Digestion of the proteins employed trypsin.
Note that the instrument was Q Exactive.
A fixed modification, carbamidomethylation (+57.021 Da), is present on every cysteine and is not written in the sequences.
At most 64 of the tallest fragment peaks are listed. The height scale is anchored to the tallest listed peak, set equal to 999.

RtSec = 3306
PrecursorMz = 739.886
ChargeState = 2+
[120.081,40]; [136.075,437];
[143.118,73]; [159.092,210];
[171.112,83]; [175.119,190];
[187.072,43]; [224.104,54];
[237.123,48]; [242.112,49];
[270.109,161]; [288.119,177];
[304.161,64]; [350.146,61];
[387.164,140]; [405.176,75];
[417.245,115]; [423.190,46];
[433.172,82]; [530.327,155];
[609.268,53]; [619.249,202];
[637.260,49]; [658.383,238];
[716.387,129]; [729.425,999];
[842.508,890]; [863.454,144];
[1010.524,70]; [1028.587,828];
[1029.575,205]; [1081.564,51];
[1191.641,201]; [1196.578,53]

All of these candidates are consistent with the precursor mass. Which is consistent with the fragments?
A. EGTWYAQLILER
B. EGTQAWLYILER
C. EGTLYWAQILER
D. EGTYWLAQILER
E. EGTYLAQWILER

Option D: EGTYWLAQILER. Matched b and y ions per candidate: 9 for A, 7 for B, 9 for C, 12 for D and 8 for E.

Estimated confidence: confident, 99%
Annotated peaks:
136.075 → Y immonium
159.092 → W immonium
175.119 → y1
187.072 → b2
270.109 → b3-H2O
288.119 → b3
304.161 → y2
350.146 → int. YW
417.245 → y3
433.172 → b4-H2O
530.327 → y4
609.268 → a5
619.249 → b5-H2O
637.260 → b5
658.383 → y5
729.425 → y6
842.508 → y7
1028.587 → y8
1191.641 → y9